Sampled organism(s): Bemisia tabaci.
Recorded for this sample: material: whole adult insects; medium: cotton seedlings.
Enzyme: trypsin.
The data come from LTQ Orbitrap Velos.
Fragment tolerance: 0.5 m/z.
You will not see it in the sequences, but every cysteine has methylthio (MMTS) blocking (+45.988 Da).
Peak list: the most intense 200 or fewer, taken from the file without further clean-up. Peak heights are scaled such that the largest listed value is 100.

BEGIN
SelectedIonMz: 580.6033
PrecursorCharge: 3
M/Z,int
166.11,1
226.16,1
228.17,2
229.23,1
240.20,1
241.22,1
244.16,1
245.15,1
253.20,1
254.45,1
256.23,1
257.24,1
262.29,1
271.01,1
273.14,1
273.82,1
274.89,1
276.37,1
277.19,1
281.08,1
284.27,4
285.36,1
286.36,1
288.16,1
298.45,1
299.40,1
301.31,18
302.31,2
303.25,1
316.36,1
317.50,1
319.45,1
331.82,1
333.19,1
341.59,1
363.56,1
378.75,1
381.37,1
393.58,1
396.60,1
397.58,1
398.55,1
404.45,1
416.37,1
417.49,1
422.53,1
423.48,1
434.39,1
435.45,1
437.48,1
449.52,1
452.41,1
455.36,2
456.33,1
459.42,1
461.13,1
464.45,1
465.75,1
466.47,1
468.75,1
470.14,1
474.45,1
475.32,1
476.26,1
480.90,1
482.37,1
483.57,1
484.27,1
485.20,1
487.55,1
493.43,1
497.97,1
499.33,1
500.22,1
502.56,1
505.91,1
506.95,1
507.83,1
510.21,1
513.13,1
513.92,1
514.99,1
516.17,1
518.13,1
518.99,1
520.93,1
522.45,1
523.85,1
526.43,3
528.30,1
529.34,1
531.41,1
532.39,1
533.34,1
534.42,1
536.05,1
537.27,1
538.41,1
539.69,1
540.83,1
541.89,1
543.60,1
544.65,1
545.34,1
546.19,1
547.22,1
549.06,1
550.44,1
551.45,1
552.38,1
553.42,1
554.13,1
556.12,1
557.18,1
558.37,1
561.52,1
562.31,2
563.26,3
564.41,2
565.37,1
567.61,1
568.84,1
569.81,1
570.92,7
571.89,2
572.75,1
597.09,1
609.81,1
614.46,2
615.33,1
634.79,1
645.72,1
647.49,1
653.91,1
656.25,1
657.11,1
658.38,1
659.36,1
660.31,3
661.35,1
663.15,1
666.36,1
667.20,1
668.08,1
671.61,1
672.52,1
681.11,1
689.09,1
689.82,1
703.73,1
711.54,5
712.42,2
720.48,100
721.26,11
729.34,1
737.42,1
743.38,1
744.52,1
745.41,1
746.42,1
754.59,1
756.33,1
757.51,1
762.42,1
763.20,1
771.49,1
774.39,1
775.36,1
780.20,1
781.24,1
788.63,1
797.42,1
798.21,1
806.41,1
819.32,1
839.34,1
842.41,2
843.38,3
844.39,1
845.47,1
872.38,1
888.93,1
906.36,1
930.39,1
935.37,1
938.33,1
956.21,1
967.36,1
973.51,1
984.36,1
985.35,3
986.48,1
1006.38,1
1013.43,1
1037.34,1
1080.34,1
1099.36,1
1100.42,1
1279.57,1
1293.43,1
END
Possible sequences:
1. YHPDKNPNNPEASEK (99%)
Mods: none
Theoretical neutral mass: 1738.7911 Da
Protein: J domain-containing protein (BEMITA_LOCUS2271, A0A9P0EX20)
Residues: 43-57
Taxon: Bemisia tabaci
Order not fixed by the main ion series: Y1-H2, P3-D4, K5-N6, P7-N9, E11-K15
Marked peaks: 301.31 (b(2)), 563.26 (y(5)), 614.46 (y(11)^2+), 660.31 (y(6)), 661.35 (y(6) isotope), 711.54 (y(13)-18^2+), 720.48 (y(13)^2+), 985.35 (y(9)), 986.48 (y(9) isotope)